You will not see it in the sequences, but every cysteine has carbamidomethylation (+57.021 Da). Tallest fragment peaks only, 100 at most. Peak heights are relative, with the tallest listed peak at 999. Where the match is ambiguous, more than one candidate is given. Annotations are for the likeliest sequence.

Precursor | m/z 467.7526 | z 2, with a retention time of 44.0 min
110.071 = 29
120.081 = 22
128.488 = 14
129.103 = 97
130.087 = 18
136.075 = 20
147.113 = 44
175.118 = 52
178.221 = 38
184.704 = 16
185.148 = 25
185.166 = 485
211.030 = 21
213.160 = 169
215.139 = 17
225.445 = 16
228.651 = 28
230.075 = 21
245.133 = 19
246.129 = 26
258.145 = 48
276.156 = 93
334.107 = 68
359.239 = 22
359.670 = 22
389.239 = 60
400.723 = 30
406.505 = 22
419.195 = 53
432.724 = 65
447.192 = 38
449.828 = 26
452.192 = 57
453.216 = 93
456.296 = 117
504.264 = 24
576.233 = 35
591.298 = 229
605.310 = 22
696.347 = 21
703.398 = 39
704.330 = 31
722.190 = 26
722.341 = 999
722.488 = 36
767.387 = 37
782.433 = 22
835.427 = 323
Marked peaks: 129.103 y1-H2O | 130.087 y1-NH3 | 147.113 y1 | 185.166 a2 | 213.160 b2 | 245.133 LM internal | 258.145 y2-H2O | 276.156 y2 | 334.107 MSD internal | 389.239 y3 | 447.192 LMSD internal | 504.264 y4 | 591.298 y5 | 704.330 y6-H2O | 722.341 y6 | 835.427 y7
Plausible peptides: {"VLMSDIEK": "99%"}
Mods: none
Molecular formula: C40H71N9O14S
Theoretical neutral mass: 933.4841 Da
Precursor mass error: +7.0 ppm
Cleavages seen: 7 of 7
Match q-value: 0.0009
Observed mass: 933.491 Da

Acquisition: enzyme=trypsin. Mass spectrometer: Orbitrap Fusion Lumos. Fragmentation method: HCD.